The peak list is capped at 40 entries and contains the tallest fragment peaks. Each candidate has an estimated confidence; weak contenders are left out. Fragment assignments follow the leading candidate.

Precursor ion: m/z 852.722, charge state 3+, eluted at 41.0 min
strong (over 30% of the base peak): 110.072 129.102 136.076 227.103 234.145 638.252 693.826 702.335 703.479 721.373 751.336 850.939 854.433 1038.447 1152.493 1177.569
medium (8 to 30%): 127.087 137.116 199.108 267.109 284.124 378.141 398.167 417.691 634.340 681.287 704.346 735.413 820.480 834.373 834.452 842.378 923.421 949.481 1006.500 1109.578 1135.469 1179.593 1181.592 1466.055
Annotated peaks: b10 1152.493, b6 751.336, imm(H) 110.072, b5 638.252, internal PE 227.103, y12 1177.569, y7 721.373, b9 1038.447, y1-H2O 129.102, y2 234.145, y14++ 702.335, y14-NH3++ 693.826, y6 634.340, b12-NH3++ 681.287, y7-NH3 704.346, y8 834.452, y9 949.481, b2 267.109, y10 1006.500, internal ADNP 398.167, internal PE-CO 199.108, b8 923.421, internal PEG 284.124, b10-NH3 1135.469, b3-H2O 378.141, b7-H2O++ 417.691, b7-H2O 834.373
Leading candidate: HEENQLTADNPEGNGDLSATEVSK picked at isotope +1
Estimated confidence: 90%
Calculated monoisotopic mass: 2554.1419 Da

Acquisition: Sample origin: Homo sapiens. Recorded for this sample: strain: SH-SY5Y; material: cells; genotype: tetracycline-inducible TrkA expression, induced; treatment: NGF, unstimulated control (SILAC mix); method: Q Exactive, triple SILAC labelling; extract: whole proteome, fractionated; silac time points: 0, 24, 48 h; fraction: F1. Enzymatic digestion was performed using trypsin. Method used for fragmentation: HCD.